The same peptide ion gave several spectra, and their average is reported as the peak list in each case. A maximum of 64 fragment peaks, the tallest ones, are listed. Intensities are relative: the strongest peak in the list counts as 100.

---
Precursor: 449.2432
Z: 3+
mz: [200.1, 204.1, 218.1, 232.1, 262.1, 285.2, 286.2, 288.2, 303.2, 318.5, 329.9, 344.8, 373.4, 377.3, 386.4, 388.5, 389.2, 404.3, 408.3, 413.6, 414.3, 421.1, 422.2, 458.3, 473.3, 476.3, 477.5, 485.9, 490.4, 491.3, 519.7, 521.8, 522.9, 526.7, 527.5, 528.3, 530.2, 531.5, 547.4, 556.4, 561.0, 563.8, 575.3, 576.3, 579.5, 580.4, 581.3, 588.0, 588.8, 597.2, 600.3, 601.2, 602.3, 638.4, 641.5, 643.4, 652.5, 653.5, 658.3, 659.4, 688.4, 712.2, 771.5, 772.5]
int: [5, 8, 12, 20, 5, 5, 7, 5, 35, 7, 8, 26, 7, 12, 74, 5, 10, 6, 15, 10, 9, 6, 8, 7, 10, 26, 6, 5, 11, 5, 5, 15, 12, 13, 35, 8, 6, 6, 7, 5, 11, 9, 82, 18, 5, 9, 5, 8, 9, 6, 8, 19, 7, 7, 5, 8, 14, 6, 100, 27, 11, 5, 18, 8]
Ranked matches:
* YAGALVLGQYYK (confident)
PTMs: none
Monoisotopic mass: 1344.7078 Da
Cleavages seen: 8 of 11
Fragment matches: y5++ = 329.9; b7++ = 344.8; y6++ = 386.4; b5-H2O = 458.3; y3 = 473.3; b5 = 476.3; y9++ = 527.5; y10++ = 556.4; b6 = 575.3; b6 13C = 576.3; b11++ = 600.3; y4 = 601.2; y4 13C = 602.3; y5 = 658.3; y5 13C = 659.4; b7 = 688.4; y6 = 771.5; y6 13C = 772.5

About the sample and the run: The biological source of the sample is Escherichia coli. For these spectra the fragmentation method was CID. The fragment scans are low resolution (about ±0.5 m/z).